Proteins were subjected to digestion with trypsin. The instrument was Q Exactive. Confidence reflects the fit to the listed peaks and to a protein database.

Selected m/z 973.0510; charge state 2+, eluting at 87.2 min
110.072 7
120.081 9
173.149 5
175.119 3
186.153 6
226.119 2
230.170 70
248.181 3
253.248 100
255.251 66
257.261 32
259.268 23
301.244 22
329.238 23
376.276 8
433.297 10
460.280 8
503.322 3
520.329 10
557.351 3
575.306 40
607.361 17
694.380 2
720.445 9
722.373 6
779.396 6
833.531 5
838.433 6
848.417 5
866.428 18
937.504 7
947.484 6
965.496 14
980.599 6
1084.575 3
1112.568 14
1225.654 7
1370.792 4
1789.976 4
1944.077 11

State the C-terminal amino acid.
Lysine [K].

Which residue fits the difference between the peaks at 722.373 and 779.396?
The residue mass of glycine (G) is 57.021, which matches the gap of 57.023.

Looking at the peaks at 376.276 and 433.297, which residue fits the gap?
The gap amounts to 57.021; the matching residue is glycine (G) at residue mass 57.021.

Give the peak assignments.
376.28	y(1)
433.30	y(2)
520.33	y(3)
607.36	y(4)
720.45	y(5)
833.53	y(6)
980.60	y(7)
1370.79	y(11)
329.24	b(1)
460.28	b(2)
575.31	b(3)
722.37	b(4)
779.40	b(5)
866.43	b(6)
965.50	b(7)
1112.57	b(8)
1225.65	b(9)
848.42	b(6)-H2O
947.48	b(7)-H2O
301.24	a(1)
694.38	a(4)
838.43	a(6)
937.50	a(7)
1084.58	a(8)
120.08	F immonium
230.17	whole tag

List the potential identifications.
[TMT6plex]-VMDFGSVFLLSSGK[TMT6plex] (prob. 0.99)

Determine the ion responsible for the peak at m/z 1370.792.
m/z 1370.792, ion y(11), the last 11 residues (FGSVFLLSSGK), charge 1+.